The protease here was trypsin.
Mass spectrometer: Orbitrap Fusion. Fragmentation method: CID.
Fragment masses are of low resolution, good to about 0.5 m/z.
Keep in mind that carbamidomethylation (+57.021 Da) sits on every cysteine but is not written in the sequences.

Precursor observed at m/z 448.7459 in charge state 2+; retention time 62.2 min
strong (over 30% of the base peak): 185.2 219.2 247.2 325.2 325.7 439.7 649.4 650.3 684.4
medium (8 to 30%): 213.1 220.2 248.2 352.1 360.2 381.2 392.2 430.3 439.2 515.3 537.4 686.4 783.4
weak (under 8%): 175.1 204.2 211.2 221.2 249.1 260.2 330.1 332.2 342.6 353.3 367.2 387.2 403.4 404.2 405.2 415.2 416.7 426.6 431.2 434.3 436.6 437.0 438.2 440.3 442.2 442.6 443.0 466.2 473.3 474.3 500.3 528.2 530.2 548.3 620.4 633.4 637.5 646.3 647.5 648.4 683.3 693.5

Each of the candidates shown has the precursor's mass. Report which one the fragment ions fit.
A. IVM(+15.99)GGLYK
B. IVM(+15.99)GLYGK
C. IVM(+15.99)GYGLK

B (IVM(+15.99)GLYGK).

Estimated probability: 99%
Fragment assignments: 204.2 [y2], 367.2 [y3], 537.4 [y5], 684.4 [y6], 783.4 [y7], 392.2 [y7^2], 213.1 [b2], 360.2 [b3], 530.2 [b5], 693.5 [b6], 185.2 [a2], 332.2 [a3], 439.7 [parent-18^2]